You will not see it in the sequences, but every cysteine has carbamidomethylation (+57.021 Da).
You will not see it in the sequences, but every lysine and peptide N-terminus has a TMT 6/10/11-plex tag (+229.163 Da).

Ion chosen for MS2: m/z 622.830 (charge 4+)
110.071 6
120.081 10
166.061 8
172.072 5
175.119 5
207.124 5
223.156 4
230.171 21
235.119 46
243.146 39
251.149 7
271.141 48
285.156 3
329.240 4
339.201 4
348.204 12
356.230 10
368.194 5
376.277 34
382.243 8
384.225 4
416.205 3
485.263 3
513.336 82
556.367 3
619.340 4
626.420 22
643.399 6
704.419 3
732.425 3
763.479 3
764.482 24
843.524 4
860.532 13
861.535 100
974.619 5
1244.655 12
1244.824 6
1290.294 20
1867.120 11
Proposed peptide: VLGGSFADQKICQGCPHR
Confidence: 0.60
Precursor neutral mass: 2487.291 Da
Peaks accounted for: {"y1+": 175.119, "b1+": 329.240, "b4+": 556.367, "b5+": 643.399, "precursor++": 1244.655, "imm(H)": 110.071, "imm(F)": 120.081, "whole tag": 230.171}

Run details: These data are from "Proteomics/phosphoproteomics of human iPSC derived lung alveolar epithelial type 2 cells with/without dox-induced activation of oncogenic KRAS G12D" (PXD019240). The origin of the sample is Homo sapiens. Sample conditions: strain: iPSC line with NKX2-1 GFP and SFTPC tdTomato reporters; material: iPSC-derived alveolar epithelial type 2 cells; genotype: doxycycline-inducible KRAS G12D in AAVS1; extract: whole proteome; tmt mix: doxycycline vs vehicle. The protease here was trypsin. Run on Q Exactive HF-X. Multiply charged fragments may be listed at their singly charged m/z, since the data were charge-deconvoluted.